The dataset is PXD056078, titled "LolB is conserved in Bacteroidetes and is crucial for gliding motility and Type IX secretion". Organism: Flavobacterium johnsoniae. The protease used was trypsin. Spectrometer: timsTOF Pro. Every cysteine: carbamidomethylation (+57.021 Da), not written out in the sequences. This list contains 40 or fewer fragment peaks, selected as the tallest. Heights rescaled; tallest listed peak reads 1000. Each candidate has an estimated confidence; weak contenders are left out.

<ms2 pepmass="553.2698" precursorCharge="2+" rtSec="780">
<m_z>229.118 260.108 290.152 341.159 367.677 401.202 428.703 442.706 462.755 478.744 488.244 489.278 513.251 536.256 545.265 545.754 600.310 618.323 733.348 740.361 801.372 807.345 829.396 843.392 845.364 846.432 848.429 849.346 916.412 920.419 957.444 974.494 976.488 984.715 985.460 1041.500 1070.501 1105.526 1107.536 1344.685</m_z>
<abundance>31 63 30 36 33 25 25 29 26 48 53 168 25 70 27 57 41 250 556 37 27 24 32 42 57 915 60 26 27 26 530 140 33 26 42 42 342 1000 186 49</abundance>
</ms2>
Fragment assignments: 489.28: y4 | 618.32: y5 | 733.35: y6 | 846.43: y7 | 974.49: y8 | 260.11: b2 | 600.31: y5-H2O | 478.74: y8-H2O(2+) | 1105.53: precursor | 229.12: int LD
Match: MQLDEAKDR
Match probability: 99%
Competing matches: none
Modified residues: none
Elemental formula: C44H76N14O17S
Theoretical neutral mass: 1104.5234 Da
Matched intensity: 61%
Protein match: Peptide chain release factor 1 (prfA, A5FHI8)
Location: 79-87
Residues the ladder does not order: A6-R9